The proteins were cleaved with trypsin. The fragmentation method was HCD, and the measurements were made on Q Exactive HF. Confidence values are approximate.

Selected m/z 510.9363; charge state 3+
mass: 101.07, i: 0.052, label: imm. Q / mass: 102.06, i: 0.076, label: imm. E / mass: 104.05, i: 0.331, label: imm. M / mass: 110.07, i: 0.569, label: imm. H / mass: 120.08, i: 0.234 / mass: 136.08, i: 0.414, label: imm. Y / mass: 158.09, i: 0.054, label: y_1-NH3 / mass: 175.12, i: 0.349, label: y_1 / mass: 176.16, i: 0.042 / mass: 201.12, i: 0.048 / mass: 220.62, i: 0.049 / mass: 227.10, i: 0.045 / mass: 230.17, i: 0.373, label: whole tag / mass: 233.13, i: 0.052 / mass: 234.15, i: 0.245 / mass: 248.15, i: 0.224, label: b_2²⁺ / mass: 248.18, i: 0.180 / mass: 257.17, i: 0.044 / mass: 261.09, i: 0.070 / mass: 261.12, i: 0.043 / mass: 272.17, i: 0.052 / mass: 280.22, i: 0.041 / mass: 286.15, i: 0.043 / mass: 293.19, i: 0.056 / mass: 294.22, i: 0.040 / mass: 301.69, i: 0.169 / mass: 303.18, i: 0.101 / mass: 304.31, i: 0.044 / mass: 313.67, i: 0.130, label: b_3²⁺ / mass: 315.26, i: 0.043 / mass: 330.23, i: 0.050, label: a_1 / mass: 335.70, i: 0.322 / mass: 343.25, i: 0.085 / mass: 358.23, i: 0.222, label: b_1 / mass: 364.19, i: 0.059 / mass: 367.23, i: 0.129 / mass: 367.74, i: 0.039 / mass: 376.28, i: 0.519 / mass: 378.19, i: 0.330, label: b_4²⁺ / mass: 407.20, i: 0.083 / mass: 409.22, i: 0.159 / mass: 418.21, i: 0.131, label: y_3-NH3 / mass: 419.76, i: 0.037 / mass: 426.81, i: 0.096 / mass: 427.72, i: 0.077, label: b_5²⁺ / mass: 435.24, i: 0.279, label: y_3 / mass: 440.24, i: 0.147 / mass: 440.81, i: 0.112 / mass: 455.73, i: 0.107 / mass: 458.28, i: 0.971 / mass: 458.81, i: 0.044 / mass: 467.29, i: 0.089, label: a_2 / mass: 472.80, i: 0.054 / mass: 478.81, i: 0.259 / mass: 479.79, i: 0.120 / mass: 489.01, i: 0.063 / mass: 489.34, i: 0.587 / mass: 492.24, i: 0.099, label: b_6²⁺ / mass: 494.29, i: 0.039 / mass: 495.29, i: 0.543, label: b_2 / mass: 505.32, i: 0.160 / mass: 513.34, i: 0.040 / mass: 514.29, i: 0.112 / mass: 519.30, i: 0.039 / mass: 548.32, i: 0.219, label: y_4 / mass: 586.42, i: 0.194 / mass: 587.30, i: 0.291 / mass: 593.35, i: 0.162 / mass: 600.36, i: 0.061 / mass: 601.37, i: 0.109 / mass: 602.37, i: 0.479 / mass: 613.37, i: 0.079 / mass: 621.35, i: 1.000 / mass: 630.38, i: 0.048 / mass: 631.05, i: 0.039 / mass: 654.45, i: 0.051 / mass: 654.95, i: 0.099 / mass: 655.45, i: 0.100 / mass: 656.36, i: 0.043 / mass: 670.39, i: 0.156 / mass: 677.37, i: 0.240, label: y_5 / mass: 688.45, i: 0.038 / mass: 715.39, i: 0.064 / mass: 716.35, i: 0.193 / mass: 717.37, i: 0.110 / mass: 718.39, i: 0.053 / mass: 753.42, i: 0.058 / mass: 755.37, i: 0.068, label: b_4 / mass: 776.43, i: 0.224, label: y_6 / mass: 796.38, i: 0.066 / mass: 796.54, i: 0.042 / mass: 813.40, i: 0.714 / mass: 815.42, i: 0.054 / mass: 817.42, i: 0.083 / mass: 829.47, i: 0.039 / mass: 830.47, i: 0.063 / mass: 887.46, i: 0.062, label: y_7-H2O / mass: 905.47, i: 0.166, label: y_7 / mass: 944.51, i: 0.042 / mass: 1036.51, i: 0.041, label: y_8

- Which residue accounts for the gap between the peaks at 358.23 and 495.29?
  The spacing of 137.06 matches histidine (H), whose residue mass is 137.06.

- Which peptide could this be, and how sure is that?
  [TMT6plex]-QHMEVELPYR, confident

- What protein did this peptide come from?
  Sphingosine-1-phosphate phosphatase 1 (Sgpp1, Q99P55), residues 396 to 405.

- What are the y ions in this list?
  y1, y3, y4, y5, y6, y7 and y8.

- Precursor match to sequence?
  The calculated m/z equals 510.9361; accordingly, the error equals +0.5 ppm.